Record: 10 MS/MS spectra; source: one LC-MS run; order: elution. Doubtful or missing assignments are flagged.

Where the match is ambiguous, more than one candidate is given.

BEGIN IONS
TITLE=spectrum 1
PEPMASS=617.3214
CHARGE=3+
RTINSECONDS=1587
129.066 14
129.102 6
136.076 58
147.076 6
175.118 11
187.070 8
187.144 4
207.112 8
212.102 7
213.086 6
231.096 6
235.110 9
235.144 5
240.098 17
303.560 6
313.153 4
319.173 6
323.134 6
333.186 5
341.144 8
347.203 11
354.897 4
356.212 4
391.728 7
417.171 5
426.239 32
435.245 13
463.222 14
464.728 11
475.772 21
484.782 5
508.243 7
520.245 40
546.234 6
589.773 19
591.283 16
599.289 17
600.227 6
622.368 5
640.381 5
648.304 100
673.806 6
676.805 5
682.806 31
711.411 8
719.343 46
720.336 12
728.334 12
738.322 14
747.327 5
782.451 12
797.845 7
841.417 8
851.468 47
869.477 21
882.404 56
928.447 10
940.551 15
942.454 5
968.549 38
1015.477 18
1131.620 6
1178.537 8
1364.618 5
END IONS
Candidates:
1. VR(+14.02)PVSSAASVYAGAGGSGSR: 0.80
2. something else: 0.20
Assigned peaks: 175.118: y1+, 319.173: y3+, 463.222: y5+, 520.245: y6+, 591.283: y7+, 648.304: y8+, 719.343: y9+, 882.404: y10+, 640.381: b6+, 711.411: b7+, 356.212: b7++, 782.451: b8+, 391.728: b8++, 869.477: b9+, 435.245: b9++, 968.549: b10+, 484.782: b10++, 1131.620: b11+, 622.368: b6-H2O+, 347.203: b7-H2O++, 851.468: b9-H2O+, 426.239: b9-H2O++, 475.772: b10-H2O++, 940.551: a10+, 129.066: internal AG, 136.076: imm Y

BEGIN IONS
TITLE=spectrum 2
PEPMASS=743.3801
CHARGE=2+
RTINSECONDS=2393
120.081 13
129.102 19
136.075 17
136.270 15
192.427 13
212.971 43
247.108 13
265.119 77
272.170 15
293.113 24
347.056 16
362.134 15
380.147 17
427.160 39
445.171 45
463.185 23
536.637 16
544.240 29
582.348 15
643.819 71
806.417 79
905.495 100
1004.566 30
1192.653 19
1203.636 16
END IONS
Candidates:
1. EYSTVVSTTELQK selected as M+1: 0.90
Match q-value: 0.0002
Assigned peaks: 806.417: y7+, 905.495: y8+, 1004.566: y9+, 1192.653: y11+, 293.113: b2+, 380.147: b3+, 129.102: y1-H2O+, 362.134: b3-H2O+, 463.185: b4-H2O+, 265.119: a2+, 136.075: imm Y

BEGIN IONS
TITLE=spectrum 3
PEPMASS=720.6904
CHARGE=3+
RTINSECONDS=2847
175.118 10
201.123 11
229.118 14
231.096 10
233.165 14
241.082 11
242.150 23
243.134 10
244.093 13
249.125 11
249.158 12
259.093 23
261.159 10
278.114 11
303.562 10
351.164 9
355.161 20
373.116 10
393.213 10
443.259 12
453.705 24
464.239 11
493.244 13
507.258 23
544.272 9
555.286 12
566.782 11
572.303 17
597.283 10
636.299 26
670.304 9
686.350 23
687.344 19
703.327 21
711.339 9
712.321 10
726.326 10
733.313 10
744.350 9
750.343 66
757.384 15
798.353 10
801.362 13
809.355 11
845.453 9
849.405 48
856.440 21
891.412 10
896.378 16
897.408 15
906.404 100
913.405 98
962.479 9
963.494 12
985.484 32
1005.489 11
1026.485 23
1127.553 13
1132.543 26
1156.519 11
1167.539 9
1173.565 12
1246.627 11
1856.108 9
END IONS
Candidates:
1. LQKEEEVEFLYNENM(+15.99)VK selected as M+2: 0.99
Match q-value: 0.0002
Assigned peaks: 393.213: y3+, 507.258: y4+, 636.299: y5+, 750.343: y6+, 913.405: y7+, 1026.485: y8+, 1173.565: y9+, 242.150: b2+, 757.384: b6+, 856.440: b7+, 985.484: b8+, 493.244: b8++, 1132.543: b9+, 566.782: b9++, 443.259: y4-CH4SO+, 572.303: y5-CH4SO+, 733.313: y6-NH3+, 849.405: y7-CH4SO+, 896.378: y7-NH3+, 1156.519: y9-NH3+

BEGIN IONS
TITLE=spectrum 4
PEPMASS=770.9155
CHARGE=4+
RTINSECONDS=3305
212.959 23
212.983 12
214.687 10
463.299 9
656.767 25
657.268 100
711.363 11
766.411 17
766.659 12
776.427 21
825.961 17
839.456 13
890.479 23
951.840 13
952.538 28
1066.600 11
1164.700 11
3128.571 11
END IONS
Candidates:
1. QVGNM(+15.99)TKPTTIIEVNGDTVIIKTQSTFK selected as M+1: 0.85
2. something else: 0.15
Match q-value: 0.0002
Assigned peaks: 711.363: y6+, 839.456: y7+, 952.538: y8+, 1164.700: y10+, 776.427: y14++, 825.961: y15++, 890.479: y16++, 766.411: p-NH3++++, 766.659: p-NH3++++ isotope

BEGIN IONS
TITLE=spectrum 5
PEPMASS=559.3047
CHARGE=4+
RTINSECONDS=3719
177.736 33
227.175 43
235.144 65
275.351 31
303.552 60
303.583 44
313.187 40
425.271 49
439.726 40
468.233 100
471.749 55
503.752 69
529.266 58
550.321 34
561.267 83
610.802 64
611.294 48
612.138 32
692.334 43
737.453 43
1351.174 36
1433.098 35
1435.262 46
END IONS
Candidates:
1. IAQPTLLLYVDAGPETM(+15.99)TKR selected as M+1: 0.90
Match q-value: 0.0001
Assigned peaks: 439.726: y7++, 468.233: y8++, 503.752: y9++, 561.267: y10++, 610.802: y11++, 692.334: y12++, 313.187: b3+, 737.453: b7+, 529.266: y10-CH4SO++, 227.175: internal LL

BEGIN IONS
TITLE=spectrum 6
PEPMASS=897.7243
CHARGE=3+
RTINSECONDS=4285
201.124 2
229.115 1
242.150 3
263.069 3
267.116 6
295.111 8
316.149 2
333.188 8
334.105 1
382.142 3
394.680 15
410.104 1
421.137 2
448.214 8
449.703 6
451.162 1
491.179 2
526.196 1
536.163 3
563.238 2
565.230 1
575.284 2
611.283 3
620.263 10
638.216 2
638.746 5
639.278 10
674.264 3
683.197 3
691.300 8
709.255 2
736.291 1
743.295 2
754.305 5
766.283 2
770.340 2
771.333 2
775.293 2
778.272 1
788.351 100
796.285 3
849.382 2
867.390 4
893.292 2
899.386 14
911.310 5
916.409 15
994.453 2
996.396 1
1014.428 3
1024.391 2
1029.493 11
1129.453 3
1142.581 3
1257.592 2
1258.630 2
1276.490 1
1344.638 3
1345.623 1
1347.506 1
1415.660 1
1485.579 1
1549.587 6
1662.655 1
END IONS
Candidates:
1. M(+15.99)FSSGIDLMDM(+31.99)ASDLLQPAGDDSAR: 0.60
2. M(+15.99)FSSGIDLM(+31.99)DMASDLLQPAGDDSAR: 0.25
These differ only in where the modification sits.
Assigned peaks (top candidate): 333.188: y3+, 448.214: y4+, 563.238: y5+, 620.263: y6+, 691.300: y7+, 788.351: y8+, 394.680: y8++, 916.409: y9+, 1029.493: y10+, 1142.581: y11+, 1344.638: y13+, 295.111: b2+, 382.142: b3+, 526.196: b5+, 639.278: b6+, 754.305: b7+, 867.390: b8+, 1276.490: b11+, 1549.587: b14+, 1662.655: b15+, 770.340: y8-H2O+, 771.333: y8-NH3+, 899.386: y9-NH3+, 449.703: y9-H2O++, 451.162: b4-H2O+, 575.284: b6-CH4SO+, 736.291: b7-H2O+, 849.382: b8-H2O+, 1485.579: b14-CH4SO+, 267.116: a2+, 611.283: a6+, 242.150: internal LQ, 316.149: internal SDL, 410.104: internal MDM(+31.99)

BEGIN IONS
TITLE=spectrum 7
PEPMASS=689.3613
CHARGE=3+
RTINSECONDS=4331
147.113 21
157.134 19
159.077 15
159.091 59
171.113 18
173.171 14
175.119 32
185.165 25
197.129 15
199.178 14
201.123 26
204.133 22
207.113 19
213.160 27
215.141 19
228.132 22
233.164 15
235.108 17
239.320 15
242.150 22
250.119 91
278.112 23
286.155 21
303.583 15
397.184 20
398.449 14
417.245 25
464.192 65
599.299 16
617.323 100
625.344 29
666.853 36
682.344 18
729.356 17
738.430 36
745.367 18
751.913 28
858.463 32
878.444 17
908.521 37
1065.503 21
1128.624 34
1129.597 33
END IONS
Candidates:
1. NYWVAVGFGYGIIHAGGVGK selected as M+1: 0.99
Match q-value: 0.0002
Assigned peaks: 147.113: y1+, 204.133: y2+, 417.245: y5+, 625.344: y7+, 738.430: y8+, 908.521: y10+, 1128.624: y12+, 666.853: y14++, 751.913: y16++, 278.112: b2+, 464.192: b3+, 250.119: a2+, 171.113: internal VA, 228.132: internal AVG, 286.155: internal WV, 159.091: imm W

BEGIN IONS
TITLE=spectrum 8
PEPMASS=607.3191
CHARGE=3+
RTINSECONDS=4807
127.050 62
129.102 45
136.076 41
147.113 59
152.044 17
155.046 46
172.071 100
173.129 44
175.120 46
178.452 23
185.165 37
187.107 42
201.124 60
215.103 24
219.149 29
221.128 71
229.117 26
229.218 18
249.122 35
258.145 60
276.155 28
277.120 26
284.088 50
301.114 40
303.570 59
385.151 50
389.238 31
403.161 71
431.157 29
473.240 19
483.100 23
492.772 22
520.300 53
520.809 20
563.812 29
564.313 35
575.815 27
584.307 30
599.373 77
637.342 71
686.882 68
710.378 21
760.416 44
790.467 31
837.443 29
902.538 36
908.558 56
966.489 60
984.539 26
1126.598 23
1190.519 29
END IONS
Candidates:
1. GNEFVFSHLW(+3.99)PLIEK: 0.90
Mass error: +2.7 ppm
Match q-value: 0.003
Assigned peaks: 147.113: y1+, 276.155: y2+, 389.238: y3+, 599.373: y5+, 902.538: y7+, 520.300: y8++, 563.812: y9++, 637.342: y10++, 686.882: y11++, 760.416: y12++, 172.071: b2+, 301.114: b3+, 129.102: y1-H2O+, 258.145: y2-H2O+, 155.046: b2-NH3+, 284.088: b3-NH3+, 431.157: b4-NH3+, 564.313: y9++ isotope

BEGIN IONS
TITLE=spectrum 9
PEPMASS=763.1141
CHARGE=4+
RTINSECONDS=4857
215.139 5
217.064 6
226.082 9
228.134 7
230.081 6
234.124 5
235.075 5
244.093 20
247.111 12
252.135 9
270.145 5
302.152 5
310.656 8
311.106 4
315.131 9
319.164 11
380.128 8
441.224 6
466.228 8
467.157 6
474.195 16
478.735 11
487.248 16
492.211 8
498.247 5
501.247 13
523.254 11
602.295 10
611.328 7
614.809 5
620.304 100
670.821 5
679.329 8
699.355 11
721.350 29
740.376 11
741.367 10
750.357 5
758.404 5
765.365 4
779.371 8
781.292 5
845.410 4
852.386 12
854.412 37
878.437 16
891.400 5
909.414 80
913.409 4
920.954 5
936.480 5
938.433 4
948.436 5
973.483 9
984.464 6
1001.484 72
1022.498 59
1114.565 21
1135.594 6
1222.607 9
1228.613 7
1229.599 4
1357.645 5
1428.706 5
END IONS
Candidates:
1. GVFHGIENFINEASYM(+15.99)SILGMTPGFGDK selected as M+2: 0.99
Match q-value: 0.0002
Assigned peaks: 319.164: y3+, 466.228: y4+, 523.254: y5+, 620.304: y6+, 310.656: y6++, 721.350: y7+, 852.386: y8+, 909.414: y9+, 1022.498: y10+, 1135.594: y11+, 1222.607: y12+, 441.224: b4+, 498.247: b5+, 611.328: b6+, 740.376: b7+, 854.412: b8+, 1001.484: b9+, 501.247: b9++, 1114.565: b10+, 1228.613: b11+, 614.809: b11++, 1357.645: b12+, 679.329: b12++, 1428.706: b13+, 913.409: b16++, 602.295: y6-H2O+, 891.400: y9-H2O+, 984.464: b9-NH3+, 670.821: b12-NH3++, 973.483: a9+, 217.064: internal M(+15.99)S-H2O, 226.082: internal EN-H2O, 228.134: internal IN, 235.075: internal M(+15.99)S, 244.093: internal EN, 302.152: internal LGM, 311.106: internal YM(+15.99), 315.131: internal NEA, 474.195: internal PGFGD

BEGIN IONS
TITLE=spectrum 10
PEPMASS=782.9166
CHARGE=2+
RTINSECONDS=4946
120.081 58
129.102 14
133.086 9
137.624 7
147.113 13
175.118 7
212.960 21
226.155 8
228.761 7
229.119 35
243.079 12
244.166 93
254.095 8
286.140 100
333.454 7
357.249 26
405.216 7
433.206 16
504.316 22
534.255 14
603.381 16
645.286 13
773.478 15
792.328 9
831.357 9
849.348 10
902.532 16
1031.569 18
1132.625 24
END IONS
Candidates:
1. (+27.99)-SLGFTEEGIVFLPK: 0.90
Mass error: +0.1 ppm
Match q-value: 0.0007
Assigned peaks: 147.113: y1+, 244.166: y2+, 357.249: y3+, 504.316: y4+, 603.381: y5+, 773.478: y7+, 902.532: y8+, 1031.569: y9+, 1132.625: y10+, 229.119: b2+, 286.140: b3+, 433.206: b4+, 534.255: b5+, 792.328: b7+, 849.348: b8+, 129.102: y1-H2O+, 226.155: y2-H2O+, 645.286: b6-H2O+, 831.357: b8-H2O+, 120.081: imm F

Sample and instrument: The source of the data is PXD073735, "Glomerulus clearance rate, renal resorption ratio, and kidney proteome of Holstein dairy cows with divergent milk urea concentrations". The sample originates from Bos taurus. Experimental condition: strain: German Holstein; material: kidney cortex and medulla; medium: total mixed ration, 15% crude protein. Proteins were cut into peptides with trypsin. These spectra were measured on Q Exactive HF.